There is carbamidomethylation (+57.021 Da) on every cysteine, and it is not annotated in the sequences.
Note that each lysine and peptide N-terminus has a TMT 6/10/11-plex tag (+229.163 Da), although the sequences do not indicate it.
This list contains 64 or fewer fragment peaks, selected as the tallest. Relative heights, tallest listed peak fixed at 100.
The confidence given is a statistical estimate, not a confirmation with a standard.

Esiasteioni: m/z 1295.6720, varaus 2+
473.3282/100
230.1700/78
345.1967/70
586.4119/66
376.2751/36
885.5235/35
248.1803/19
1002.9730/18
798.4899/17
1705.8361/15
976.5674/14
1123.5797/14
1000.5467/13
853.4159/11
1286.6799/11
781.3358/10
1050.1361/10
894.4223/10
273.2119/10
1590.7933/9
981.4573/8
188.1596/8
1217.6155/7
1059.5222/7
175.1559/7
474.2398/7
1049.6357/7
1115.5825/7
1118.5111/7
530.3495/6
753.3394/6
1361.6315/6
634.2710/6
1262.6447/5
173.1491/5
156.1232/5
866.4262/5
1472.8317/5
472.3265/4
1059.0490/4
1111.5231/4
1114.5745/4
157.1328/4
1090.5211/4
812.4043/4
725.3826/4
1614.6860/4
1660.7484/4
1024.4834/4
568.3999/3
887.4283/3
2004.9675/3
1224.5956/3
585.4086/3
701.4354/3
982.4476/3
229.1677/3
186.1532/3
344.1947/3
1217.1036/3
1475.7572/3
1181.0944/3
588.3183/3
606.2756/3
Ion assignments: 376.2751 y1, 473.3282 y2, 586.4119 y3, 701.4354 y4, 798.4899 y5, 885.5235 y6, 1000.5467 y7, 1115.5825 y8, 1472.8317 y9, 1059.0490 y14(2+), 1123.5797 y15(2+), 345.1967 b1, 474.2398 b2, 634.2710 b3, 781.3358 b4, 894.4223 b5, 981.4573 b6, 1118.5111 b7, 1475.7572 b8, 1590.7933 b9, 1705.8361 b10, 853.4159 b10(2+), 1002.9730 b13(2+), 1059.5222 b14(2+), 568.3999 y3-18, 1114.5745 y15-18(2+), 606.2756 a3, 753.3394 a4, 866.4262 a5, 1090.5211 a7, 1286.6799 precursor-18(2+), 588.3183 int(KDD), 725.3826 int(HKDD), 230.1700 whole tag
Proposed sequence: N[+0.9840]ECFLSHKDDSPDLPK
Confidence in the match: 0.99
Modified residues: deamidation on N1; Share of listed intensity explained: 78%; Protein match: Albumin (ALB, P02769); Residues: 123-138; Residues the ladder does not order: none

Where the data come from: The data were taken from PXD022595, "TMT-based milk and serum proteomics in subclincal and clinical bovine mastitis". Taxonomy: Bos taurus. The sample: material: serum. The digestion used trypsin. Recorded on Q Exactive.